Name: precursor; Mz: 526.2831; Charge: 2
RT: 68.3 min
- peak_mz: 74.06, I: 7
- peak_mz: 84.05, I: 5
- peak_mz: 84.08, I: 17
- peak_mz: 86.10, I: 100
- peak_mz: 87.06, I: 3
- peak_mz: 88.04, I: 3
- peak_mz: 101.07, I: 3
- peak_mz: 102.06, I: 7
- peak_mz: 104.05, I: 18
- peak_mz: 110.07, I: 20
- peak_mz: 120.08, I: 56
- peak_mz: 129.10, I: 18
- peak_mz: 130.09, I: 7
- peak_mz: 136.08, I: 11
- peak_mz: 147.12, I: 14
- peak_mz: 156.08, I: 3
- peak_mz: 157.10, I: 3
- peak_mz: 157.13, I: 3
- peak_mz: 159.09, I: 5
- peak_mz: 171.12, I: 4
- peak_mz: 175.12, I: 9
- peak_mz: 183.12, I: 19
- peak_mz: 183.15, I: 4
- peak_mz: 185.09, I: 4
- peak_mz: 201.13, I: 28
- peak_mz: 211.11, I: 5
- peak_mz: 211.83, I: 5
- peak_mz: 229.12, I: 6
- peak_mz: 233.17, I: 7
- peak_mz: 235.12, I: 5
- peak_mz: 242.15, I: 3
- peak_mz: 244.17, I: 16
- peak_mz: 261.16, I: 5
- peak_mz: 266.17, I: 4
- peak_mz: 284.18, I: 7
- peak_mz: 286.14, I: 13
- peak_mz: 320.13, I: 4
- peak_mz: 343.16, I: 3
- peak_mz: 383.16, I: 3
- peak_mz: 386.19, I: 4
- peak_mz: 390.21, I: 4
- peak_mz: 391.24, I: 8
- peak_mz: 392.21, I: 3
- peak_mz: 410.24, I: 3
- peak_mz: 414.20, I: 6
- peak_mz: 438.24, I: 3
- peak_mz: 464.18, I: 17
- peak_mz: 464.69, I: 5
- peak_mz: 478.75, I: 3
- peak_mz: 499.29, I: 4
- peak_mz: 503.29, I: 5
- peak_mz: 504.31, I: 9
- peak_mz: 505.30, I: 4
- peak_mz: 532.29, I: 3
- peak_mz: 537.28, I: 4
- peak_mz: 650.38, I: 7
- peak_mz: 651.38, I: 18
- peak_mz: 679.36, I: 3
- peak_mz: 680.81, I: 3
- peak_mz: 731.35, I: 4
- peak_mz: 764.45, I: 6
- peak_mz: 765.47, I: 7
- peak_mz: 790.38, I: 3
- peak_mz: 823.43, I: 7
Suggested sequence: EVDGFLFPK
Posterior probability: 95%
Could also be: none
PTMs: none; Calculated monoisotopic mass: 1050.5386 Da; Mass error: +12.4 ppm; Matched intensity: 54%; Backbone bonds with an ion: 5 of 8; From protein: Sterol 26-hydroxylase, mitochondrial (CYP27A1, Q02318); Position in protein: 412-420; Organism: Homo sapiens; Measured neutral mass: 1050.552 Da; Stretches of unproven order: E1-V2, D3-G4, L6-F7
Marked peaks: {"imm(E-H2O)": 84.05, "imm(K-NH3)": 84.08, "imm(L/I)": 86.10, "imm(D)": 88.04, "a1": 102.06, "imm(F)": 120.08, "y1-H2O": 129.10, "y1-NH3": 130.09, "y1": 147.12, "a2": 201.13, "b2-H2O": 211.11, "b2": 229.12, "y2": 244.17, "internal-FL": 261.16, "b4-H2O": 383.16, "y4": 504.31, "y5": 651.38, "b7-H2O": 790.38, "y7": 823.43}

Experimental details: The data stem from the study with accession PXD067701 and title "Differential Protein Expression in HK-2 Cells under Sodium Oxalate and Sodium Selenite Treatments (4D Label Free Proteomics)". The sample is from Homo sapiens. Recorded for this sample: strain: HK-2; material: cells. Protease: trypsin. Instrument: Q Exactive (fragmentation by HCD).